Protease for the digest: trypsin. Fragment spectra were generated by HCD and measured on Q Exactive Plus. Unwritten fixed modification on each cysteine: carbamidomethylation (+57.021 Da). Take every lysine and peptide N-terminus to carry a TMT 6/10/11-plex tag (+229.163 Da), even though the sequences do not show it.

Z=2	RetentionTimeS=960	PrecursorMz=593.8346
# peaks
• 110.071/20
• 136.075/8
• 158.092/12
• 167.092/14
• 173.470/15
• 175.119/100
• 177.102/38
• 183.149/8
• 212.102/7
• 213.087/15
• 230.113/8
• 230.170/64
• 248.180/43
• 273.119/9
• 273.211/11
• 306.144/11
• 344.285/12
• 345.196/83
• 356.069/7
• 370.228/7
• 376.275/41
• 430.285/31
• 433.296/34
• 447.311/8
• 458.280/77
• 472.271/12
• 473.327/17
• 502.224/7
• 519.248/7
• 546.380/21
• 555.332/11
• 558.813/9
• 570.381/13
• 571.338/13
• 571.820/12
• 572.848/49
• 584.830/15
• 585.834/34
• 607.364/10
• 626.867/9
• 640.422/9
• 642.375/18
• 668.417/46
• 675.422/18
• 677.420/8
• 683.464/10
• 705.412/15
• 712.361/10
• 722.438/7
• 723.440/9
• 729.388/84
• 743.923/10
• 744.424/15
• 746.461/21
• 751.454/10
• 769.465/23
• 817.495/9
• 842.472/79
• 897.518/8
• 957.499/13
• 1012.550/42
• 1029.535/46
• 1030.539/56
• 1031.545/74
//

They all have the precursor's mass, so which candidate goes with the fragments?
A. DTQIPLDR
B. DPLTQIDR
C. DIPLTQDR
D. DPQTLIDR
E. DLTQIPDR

Option C: DIPLTQDR.

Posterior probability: 0.99
Peak labels: {"175.12": "y1 +R", "519.25": "y4 +TQD", "729.39": "y6 +PL", "842.47": "y7 +I", "345.20": "b1 +D", "458.28": "b2 +I", "555.33": "b3 +P", "668.42": "b4 +L", "769.47": "b5 +T", "897.52": "b6 +Q", "1012.55": "b7 +D", "158.09": "y1-17", "273.12": "y2-17", "502.22": "y4-17", "712.36": "y6-17", "751.45": "b5-18", "430.29": "a2", "640.42": "a4", "584.83": "parent-18(2+)", "212.10": "int TQ-18", "230.11": "int TQ", "230.17": "intact tag"}